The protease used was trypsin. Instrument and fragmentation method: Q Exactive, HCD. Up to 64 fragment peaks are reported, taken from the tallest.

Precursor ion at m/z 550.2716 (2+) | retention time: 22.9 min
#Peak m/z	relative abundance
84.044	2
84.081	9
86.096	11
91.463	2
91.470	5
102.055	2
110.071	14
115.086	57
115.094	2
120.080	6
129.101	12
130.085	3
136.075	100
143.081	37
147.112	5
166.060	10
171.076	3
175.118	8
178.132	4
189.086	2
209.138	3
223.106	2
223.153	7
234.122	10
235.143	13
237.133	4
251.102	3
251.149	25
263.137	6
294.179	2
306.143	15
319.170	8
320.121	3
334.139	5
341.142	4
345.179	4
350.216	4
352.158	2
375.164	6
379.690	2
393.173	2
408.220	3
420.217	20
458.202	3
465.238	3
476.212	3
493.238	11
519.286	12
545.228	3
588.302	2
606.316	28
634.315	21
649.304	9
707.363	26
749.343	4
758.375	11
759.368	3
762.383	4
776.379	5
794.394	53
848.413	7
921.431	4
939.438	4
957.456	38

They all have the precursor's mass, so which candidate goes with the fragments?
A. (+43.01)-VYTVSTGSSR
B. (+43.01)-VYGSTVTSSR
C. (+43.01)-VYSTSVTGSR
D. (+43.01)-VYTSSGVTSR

C fits best. For the b and y ions, the match counts are 5 for A, 5 for B, 11 for C and 7 for D.

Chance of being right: 85%
Marked peaks:
136.075,imm. Y
115.086,a1
794.394,y8
957.456,y9
143.081,b1
606.316,y6
707.363,y7
420.217,y4
306.143,b2
519.286,y5
175.118,y1
319.170,y3
375.164,b3-H2O
776.379,y8-H2O
939.438,y9-H2O
345.179,y7-H2O++
476.212,b4-H2O
251.102,int YS
171.076,int ST-H2O
223.106,int YS-CO
189.086,int ST
393.173,b3
588.302,y6-H2O